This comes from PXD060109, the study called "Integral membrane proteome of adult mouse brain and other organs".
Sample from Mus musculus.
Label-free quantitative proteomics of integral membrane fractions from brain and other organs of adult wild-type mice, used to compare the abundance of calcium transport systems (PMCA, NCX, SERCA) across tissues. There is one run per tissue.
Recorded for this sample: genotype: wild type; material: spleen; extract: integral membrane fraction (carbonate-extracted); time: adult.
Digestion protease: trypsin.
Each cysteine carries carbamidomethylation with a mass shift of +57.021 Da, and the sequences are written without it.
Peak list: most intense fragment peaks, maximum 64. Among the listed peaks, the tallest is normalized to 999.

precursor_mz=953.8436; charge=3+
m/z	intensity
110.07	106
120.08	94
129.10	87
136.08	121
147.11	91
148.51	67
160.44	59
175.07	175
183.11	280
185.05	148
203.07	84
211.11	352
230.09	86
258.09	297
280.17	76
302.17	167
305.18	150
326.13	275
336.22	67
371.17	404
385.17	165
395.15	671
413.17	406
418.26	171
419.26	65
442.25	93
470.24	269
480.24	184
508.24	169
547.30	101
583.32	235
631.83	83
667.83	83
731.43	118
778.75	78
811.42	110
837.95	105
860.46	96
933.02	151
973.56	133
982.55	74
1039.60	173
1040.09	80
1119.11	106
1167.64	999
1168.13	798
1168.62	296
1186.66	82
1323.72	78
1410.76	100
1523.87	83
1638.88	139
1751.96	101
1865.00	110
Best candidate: [-17.0265]-QVDSLPCLVLLDLSHNVLEALELGTK [very high, 99%]
Modifications: cyclisation to pyroglutamate on the N-terminus; Monoisotopic mass: 2858.5099 Da; Intensity explained: 72%; Bonds covered: 20 of 25; Source protein: Transforming growth factor beta activator LRRC32 (Lrrc32, G3XA59); Location: 359-384; Organism: Mus musculus; Order not fixed by the main ion series: Q1-V2, C7-L8, N16-V17, A20-L21, G24-T25
Fragment ions:
110.07	106	immonium H
120.08	94	?
129.10	87	y1-H2O
136.08	121	?
147.11	91	y1
148.51	67	?
160.44	59	?
175.07	175	internal DS-CO
183.11	280	a2
185.05	148	internal DS-H2O
203.07	84	internal DS
211.11	352	b2
230.09	86	internal PC-CO
258.09	297	internal PC
280.17	76	?
302.17	167	?
305.18	150	y3
326.13	275	b3
336.22	67	?
371.17	404	internal LPC
385.17	165	a4
395.15	671	b4-H2O
413.17	406	b4
418.26	171	y4
419.26	65	?
442.25	93	?
470.24	269	internal PCLV
480.24	184	?
508.24	169	b5-H2O
547.30	101	y5
583.32	235	internal PCLVL
631.83	83	?
667.83	83	?
731.43	118	y7
778.75	78	?
811.42	110	y15-NH3^2
837.95	105	?
860.46	96	y8
933.02	151	y17^2
973.56	133	y9
982.55	74	y18^2
1039.60	173	?
1040.09	80	?
1119.11	106	y20^2
1167.64	999	y21^2
1168.13	798	?
1168.62	296	?
1186.66	82	y11
1323.72	78	y12
1410.76	100	y13
1523.87	83	y14
1638.88	139	y15
1751.96	101	y16
1865.00	110	?